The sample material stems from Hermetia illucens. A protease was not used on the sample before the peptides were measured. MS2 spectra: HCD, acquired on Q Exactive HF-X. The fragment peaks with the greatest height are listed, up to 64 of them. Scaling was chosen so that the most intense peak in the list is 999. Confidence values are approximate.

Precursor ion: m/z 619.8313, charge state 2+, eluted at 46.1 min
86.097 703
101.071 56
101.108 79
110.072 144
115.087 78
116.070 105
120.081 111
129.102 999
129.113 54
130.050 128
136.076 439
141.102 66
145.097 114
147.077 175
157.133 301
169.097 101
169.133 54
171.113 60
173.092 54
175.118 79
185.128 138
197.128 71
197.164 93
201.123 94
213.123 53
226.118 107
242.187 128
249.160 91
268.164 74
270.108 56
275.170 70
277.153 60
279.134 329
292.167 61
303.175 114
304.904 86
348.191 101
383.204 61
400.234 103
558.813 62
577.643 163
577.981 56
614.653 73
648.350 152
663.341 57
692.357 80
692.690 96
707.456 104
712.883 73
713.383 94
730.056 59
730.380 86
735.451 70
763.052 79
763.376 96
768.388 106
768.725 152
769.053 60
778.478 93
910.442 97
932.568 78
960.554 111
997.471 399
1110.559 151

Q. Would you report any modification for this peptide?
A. Nope.

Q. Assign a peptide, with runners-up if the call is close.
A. KLSFDFTPGAR (near certain, 99%)

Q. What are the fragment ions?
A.
Imm-L/I: 86.10
a1: 101.11
Imm-F: 120.08
Imm-R: 129.11
y1: 175.12
internal PGA: 226.12
b2: 242.19
y3: 303.18
internal LSF: 348.19
y4-NH3: 383.20
y4: 400.23
y6: 648.35
y7: 763.38
y8: 910.44
y9: 997.47
y10: 1110.56